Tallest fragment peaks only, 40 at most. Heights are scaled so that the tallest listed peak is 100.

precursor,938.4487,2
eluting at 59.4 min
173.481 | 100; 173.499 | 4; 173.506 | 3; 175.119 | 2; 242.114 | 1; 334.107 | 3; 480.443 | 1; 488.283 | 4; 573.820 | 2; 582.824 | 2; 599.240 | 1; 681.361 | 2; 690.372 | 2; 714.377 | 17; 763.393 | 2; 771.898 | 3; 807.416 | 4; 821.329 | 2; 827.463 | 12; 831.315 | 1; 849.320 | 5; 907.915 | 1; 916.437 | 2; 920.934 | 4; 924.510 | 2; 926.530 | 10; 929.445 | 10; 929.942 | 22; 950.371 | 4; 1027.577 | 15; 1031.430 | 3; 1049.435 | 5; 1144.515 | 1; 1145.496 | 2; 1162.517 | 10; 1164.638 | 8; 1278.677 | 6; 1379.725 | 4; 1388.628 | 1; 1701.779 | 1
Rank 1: TC[Carboxymethyl]AYTNHTVLPEALER
Match confidence: 99%
Next best: none
Chemical formula: C80H126N22O28S; Error: -0.2 ppm; Matched intensity: 58%; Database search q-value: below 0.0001; Order taken from the database: T1-C2, P11-E12, A13-E15
Peak assignments: y1+ 175.119, b3+ 334.107, y4+ 488.283, y10-H2O++ 573.820, y10++ 582.824, y12-H2O++ 681.361, y12++ 690.372, y6+ 714.377, y13-NH3++ 763.393, y13++ 771.898, y14++ 807.416, a7+ 821.329, y7+ 827.463, b7-H2O+ 831.315, b7+ 849.320, y8+ 926.530, precursor-H2O++ 929.445, precursor-NH3++ 929.942, b8+ 950.371, y9+ 1027.577, b9-H2O+ 1031.430, b9+ 1049.435, b10-H2O+ 1144.515, b10-NH3+ 1145.496, b10+ 1162.517, y10+ 1164.638, y11+ 1278.677, y12+ 1379.725, b15+ 1701.779

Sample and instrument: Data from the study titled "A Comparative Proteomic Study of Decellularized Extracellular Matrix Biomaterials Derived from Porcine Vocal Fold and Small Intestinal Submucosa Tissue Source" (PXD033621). Organism(s): Sus scrofa. Sample details: material: vocal fold; treatment: native (not decellularized). Proteins were cut into peptides with trypsin. For these measurements the instrument was Orbitrap Fusion.